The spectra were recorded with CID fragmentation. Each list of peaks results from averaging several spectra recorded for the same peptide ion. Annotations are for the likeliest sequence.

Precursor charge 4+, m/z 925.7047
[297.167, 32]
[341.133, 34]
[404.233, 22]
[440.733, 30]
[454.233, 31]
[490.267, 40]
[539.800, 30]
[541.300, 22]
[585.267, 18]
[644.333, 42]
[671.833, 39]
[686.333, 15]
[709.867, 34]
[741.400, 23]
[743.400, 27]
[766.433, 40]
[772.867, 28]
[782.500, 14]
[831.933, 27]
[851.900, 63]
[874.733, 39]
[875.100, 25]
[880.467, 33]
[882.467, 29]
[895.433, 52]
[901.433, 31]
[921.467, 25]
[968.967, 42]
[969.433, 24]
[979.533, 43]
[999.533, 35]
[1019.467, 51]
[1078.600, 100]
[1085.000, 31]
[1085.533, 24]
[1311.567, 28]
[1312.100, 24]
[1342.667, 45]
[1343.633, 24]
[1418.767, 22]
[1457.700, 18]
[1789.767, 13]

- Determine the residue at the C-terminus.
  K = lysine.

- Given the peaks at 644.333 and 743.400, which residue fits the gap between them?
  The peaks are 99.067 apart, matching valine (V) with residue mass 99.068.

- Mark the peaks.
  541.300 is y5, 741.400 is y7 +SL, 901.433 is y8 +C[+57.0215], 1342.667 is y12, 671.833 is y12++, 1457.700 is y13 +D, 772.867 is y14++ +S, 851.900 is y16++ +GT, 1789.767 is y17 +S, 895.433 is y17++, 968.967 is y18++ +F, 1019.467 is y19++ +T, 1085.000 is y20++ +M, 1311.567 is y24++, 874.733 is y24+++, 297.167 is b3 +PAQ, 644.333 is b6 +YIA, 743.400 is b7 +V, 880.467 is b8 +H, 440.733 is b8++, 979.533 is b9 +V, 490.267 is b9++, 1078.600 is b10 +V, 539.800 is b10++, 1418.767 is b13 +PDQ, 709.867 is b13++, 766.433 is b14++ +L, 831.933 is b15++ +M, 882.467 is b16++ +T, 999.533 is b18++ +FS, 1343.633 is b25++, 921.467 is precursor-NH3++++, 454.233 is int PDQL, 585.267 is int PDQLM

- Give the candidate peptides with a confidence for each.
  PAQYIAVHVVPDQLMTFSGTSDPC[+57.0215]ALC[+57.0215]SLHSIGK 99%

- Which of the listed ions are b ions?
  b3, b6, b7, b8, b9, b10, b13, b14, b15, b16, b18 and b25.

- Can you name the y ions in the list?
  y5, y7, y8, y12, y13, y14, y16, y17, y18, y19, y20 and y24.

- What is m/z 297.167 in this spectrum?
  m/z 297.167 is b3: the first 3 residues (PAQ), charge 1+.